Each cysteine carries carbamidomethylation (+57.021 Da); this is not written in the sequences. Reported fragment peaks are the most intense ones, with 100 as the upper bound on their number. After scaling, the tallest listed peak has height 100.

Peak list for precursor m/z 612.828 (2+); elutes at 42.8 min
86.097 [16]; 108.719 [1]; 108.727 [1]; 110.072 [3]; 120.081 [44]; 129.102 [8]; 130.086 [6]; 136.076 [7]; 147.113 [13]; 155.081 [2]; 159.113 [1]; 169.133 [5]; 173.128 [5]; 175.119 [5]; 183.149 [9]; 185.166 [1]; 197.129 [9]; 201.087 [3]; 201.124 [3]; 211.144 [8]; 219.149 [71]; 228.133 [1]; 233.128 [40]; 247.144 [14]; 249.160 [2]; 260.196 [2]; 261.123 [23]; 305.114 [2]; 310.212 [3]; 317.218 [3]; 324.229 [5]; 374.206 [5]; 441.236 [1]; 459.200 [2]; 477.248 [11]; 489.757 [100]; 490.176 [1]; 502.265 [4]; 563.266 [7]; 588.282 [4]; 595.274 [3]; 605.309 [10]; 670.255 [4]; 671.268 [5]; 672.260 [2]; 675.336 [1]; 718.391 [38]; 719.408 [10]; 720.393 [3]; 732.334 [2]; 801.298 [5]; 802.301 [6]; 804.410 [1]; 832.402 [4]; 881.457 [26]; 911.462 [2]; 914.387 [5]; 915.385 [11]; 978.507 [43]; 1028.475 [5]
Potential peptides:
1. FVPYLQCGIK (very high)
Modified residues: only the fixed ones
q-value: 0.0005
Neutral mass: 1223.641 Da
Fragment matches:
  86.097 imm(L/I)
  120.081 imm(F)
  129.102 y1-H2O
  130.086 y1-NH3
  136.076 imm(Y)
  147.113 y1
  169.133 internal-VP-CO
  197.129 internal-VP
  219.149 a2
  233.128 internal-PY-CO
  247.144 b2
  260.196 y2
  261.123 internal-PY
  317.218 y3
  374.206 internal-PYL
  459.200 internal-LQCG
  477.248 y4
  489.757 y8++
  502.265 internal-PYLQ
  588.282 y5-NH3
  605.309 y5
  718.391 y6
  881.457 y7
  978.507 y8

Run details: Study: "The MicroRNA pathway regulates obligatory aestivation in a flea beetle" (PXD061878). The origin of the sample is Psylliodes chrysocephalus. Conditions of this sample: material: whole body, adult females (pool of 4). Peptides were produced with trypsin as the protease. MS2 spectra: HCD, acquired on Q Exactive.